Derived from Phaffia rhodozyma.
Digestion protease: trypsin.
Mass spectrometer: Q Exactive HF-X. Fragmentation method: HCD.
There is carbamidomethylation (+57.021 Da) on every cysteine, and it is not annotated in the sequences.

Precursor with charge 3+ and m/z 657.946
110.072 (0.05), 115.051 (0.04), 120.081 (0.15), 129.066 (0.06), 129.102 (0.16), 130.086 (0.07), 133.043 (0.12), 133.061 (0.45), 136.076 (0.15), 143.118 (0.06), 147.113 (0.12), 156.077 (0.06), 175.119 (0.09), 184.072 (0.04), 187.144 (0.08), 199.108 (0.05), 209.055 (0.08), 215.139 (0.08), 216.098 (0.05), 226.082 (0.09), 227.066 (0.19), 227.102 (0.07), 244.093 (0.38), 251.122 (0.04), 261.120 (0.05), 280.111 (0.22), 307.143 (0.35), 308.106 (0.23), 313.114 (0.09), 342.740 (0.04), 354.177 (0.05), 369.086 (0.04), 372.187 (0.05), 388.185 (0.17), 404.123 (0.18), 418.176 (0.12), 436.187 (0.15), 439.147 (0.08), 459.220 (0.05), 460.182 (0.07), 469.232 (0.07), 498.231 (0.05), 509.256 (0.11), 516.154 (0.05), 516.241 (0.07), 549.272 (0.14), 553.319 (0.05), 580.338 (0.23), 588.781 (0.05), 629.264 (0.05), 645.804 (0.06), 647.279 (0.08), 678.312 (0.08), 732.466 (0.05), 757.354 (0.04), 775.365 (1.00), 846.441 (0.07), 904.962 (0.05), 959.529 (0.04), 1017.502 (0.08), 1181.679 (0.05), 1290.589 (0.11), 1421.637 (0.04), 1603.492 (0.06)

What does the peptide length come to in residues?
The peptide is 15 residues long.

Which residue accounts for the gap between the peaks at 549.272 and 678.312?
Difference 129.040, in line with glutamate (E) (residue mass 129.043).

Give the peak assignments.
775.365 is y6; 244.093 is b2; 307.143 is y2; 308.106 is internal CF; 280.111 is internal CF-CO; 227.066 is b2-NH3; 404.123 is b3; 388.185 is y6++; 129.102 is y1-H2O; 120.081 is immonium F; 436.187 is y3; 549.272 is y4; 418.176 is y3-H2O; 147.113 is y1; 133.043 is immonium C(cam); 1290.589 is y10; 509.256 is y7++; 226.082 is b2-H2O; 1017.502 is y7; 678.312 is y5; 439.147 is internal CFM; 469.232 is internal PEIE; 516.241 is internal GSEK(gg); 227.102 is internal PE; 130.086 is y1-NH3; 645.804 is y10++; 354.177 is internal EK(gg)-H2O; 372.187 is internal EK(gg); 459.220 is internal SEK(gg); 216.098 is a2; 199.108 is internal PE-CO; 757.354 is y6-H2O; 1421.637 is y11

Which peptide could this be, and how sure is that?
DQCFMGSEK(gg)PEIECK (high)

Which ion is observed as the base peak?
The ion at m/z 775.365 is y6, corresponding to the last 6 residues (PEIECK), charge 1+.